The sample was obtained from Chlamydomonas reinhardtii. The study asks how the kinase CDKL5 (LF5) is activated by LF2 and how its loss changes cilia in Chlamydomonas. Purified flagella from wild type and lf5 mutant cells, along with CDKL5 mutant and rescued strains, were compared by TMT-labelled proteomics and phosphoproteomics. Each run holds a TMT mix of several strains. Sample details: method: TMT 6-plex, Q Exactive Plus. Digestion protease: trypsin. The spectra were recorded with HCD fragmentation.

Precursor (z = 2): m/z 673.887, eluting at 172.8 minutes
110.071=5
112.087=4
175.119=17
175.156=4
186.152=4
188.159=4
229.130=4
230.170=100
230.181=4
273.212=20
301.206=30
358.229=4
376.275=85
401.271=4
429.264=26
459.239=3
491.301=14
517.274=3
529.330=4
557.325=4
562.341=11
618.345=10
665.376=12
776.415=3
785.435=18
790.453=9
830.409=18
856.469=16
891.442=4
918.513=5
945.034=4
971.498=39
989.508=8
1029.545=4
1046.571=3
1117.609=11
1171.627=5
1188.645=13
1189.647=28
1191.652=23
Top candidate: (tmt)-AQQDLADK(tmt) (prob. 0.99)
PTMs: a TMT 6/10/11-plex tag on the N-terminus and a TMT 6/10/11-plex tag on K8
Theoretical neutral mass: 1345.7607 Da
Share of listed intensity explained: 69%
Cleavages seen: 6 of 7
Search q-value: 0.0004
Protein: Flagellar radial spoke protein 2 (RSP2, Q6UBQ3)
Position in protein: 599-606
Protein's organism: Chlamydomonas reinhardtii
Precursor neutral mass: 1345.759 Da
Matched peaks:
110.071=5 (unknown)
112.087=4 (unknown)
175.119=17 (unknown)
175.156=4 (unknown)
186.152=4 (unknown)
188.159=4 (unknown)
229.130=4 (unknown)
230.170=100 (whole tag)
230.181=4 (unknown)
273.212=20 (a1)
301.206=30 (b1)
358.229=4 (unknown)
376.275=85 (y1)
401.271=4 (a2)
429.264=26 (b2)
459.239=3 (unknown)
491.301=14 (y2)
517.274=3 (unknown)
529.330=4 (a3)
557.325=4 (b3)
562.341=11 (y3)
618.345=10 (unknown)
665.376=12 (parent-NH3^2+)
776.415=3 (unknown)
785.435=18 (b5)
790.453=9 (y5)
830.409=18 (unknown)
856.469=16 (b6)
891.442=4 (unknown)
918.513=5 (y6)
945.034=4 (unknown)
971.498=39 (b7)
989.508=8 (unknown)
1029.545=4 (y7-NH3)
1046.571=3 (y7)
1117.609=11 (unknown)
1171.627=5 (unknown)
1188.645=13 (unknown)
1189.647=28 (unknown)
1191.652=23 (unknown)